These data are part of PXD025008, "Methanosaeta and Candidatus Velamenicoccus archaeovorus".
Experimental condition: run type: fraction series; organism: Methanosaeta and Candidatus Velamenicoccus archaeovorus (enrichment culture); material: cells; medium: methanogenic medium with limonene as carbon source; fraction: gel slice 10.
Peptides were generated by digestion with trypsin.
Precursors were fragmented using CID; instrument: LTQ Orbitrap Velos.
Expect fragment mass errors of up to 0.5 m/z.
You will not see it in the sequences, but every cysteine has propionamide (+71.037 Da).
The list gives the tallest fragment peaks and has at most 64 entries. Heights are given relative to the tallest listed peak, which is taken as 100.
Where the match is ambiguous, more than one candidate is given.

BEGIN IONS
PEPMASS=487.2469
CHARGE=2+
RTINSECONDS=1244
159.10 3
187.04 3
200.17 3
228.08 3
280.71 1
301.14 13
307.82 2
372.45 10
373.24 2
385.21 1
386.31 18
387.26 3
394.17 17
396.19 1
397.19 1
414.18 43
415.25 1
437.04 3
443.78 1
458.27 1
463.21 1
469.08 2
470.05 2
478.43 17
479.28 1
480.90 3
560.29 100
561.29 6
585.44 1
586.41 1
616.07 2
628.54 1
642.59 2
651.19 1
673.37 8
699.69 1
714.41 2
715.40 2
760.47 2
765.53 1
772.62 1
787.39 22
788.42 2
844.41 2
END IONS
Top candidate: SVNIPCNR (confidence 0.99)
PTMs: only the fixed ones
Chemical formula: C39H68N14O13S
Error: -1.9 ppm
Intensity explained: 80%
Bonds covered: 4 of 7
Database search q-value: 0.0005
Stretches of unproven order: S1-V2, C6-R8
Fragment assignments: 463.21 y3, 560.29 y4, 673.37 y5, 787.39 y6, 394.17 y6 2+, 187.04 b2, 301.14 b3, 414.18 b4, 159.10 a2, 386.31 a4, 478.43 parent-H2O 2+, 415.25 b4 M+1, 561.29 y4 M+1, 788.42 y6 M+1